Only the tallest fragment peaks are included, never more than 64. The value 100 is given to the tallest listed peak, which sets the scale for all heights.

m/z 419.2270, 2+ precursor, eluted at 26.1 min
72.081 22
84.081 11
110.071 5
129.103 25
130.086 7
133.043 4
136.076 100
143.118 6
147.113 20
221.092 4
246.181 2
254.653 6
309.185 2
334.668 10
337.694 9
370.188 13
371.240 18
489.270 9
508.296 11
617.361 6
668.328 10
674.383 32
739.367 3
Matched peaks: Imm-V 72.081; Imm-K-NH3 84.081; y1-H2O 129.103; y1-NH3 130.086; Imm-Y 136.076; y1 147.113; b2 221.092; y2 246.181; y5^2+ 309.185; y6^2+ 337.694; y4 489.270; y5 617.361; y6 674.383
Peptide matches: {"YGKDQVK": 0.99}
Calculated monoisotopic mass: 836.4392 Da | Precursor mass error: +0.3 ppm | Matched intensity: 74% | Cleavages seen: 5 of 6 | From protein: Catalase-peroxidase (katG, Q88GQ0) | Residues: 195-201 | Observed mass: 836.439 Da | Order taken from the database: D4-Q5

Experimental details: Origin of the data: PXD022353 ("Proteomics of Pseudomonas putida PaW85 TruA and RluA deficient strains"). The sample originates from Pseudomonas putida KT2440. Experimental condition: strain: PaW85 (KT2440 isogenic); material: whole cells; genotype: wild type; medium: M9 glucose + casamino acids; time: mid-log phase. The protease used was trypsin. Which instrument? LTQ Orbitrap XL.